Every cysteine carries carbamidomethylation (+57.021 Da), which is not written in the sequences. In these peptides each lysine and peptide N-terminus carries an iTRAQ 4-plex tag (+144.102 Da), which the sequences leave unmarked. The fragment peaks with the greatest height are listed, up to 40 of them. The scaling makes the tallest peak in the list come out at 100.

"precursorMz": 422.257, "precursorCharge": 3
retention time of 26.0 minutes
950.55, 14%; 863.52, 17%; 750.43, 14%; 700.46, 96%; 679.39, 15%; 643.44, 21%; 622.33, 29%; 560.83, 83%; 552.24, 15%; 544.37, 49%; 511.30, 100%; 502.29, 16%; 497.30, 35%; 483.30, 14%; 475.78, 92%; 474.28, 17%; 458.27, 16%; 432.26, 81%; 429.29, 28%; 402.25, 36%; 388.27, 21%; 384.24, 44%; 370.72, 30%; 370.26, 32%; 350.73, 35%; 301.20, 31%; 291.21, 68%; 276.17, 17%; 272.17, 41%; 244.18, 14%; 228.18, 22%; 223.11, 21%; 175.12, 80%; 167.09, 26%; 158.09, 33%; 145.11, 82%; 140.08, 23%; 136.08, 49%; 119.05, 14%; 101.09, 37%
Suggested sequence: VASYGVKPR (confidence 0.99)
Mods: only the fixed ones
Elemental formula: C52[13C]6H97N15[15N]2O14
Intensity explained: 68%
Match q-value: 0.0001
Source protein: Complement factor B (CFB, P00751)
Residues: 300-308
Measured neutral mass: 1263.749 Da
Order taken from the database: none
Interpreted peaks: 136.08 -> imm. Y, 145.11 -> whole tag, 158.09 -> y1-NH3, 175.12 -> y1, 244.18 -> b1, 272.17 -> y2, 350.73 -> y5(2+), 370.26 -> KP internal, 384.24 -> b3-H2O, 402.25 -> b3, 429.29 -> GVK internal, 432.26 -> y6(2+), 475.78 -> y7(2+), 497.30 -> b7(2+), 502.29 -> y8-H2O(2+), 511.30 -> y8(2+), 544.37 -> y3, 622.33 -> b5, 643.44 -> y4, 700.46 -> y5, 863.52 -> y6, 950.55 -> y7

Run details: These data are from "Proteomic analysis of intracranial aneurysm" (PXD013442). Material from Homo sapiens was analysed. The sample: material: brain vessel tissue; groups in itraq mix: control and three intracranial aneurysm subgroups (pooled). The proteins were cleaved with trypsin. Mass spectrometer: LTQ Orbitrap. Fragmentation method: HCD.